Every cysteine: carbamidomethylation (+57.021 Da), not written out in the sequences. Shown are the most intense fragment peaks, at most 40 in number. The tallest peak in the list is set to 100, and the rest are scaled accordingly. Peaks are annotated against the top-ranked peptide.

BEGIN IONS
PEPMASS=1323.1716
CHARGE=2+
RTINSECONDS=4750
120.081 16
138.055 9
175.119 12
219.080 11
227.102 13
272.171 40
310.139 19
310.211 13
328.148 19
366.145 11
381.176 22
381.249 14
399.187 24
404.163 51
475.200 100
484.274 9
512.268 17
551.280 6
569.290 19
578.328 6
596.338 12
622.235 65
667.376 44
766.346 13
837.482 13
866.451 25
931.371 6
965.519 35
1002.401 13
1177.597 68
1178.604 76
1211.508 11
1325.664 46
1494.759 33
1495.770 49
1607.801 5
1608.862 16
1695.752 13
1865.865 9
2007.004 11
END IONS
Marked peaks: 175.12 is y1, 310.21 is b3, 381.25 is b4, 578.33 is b6-H2O, 596.34 is b6, 667.38 is b7, 766.35 is y6, 837.48 is b9, 1211.51 is y10, 1865.87 is y17
Interpretation: (+26.02)-IGIASQALGIAQTALDCAVNYAENR
Estimated confidence: 0.40
Measured neutral mass: 2644.329 Da

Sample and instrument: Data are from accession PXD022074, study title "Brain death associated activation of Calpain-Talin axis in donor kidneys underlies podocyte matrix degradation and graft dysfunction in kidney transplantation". Species: Homo sapiens. Enzyme used for proteolysis: trypsin. Mass spectrometer: Q Exactive HF.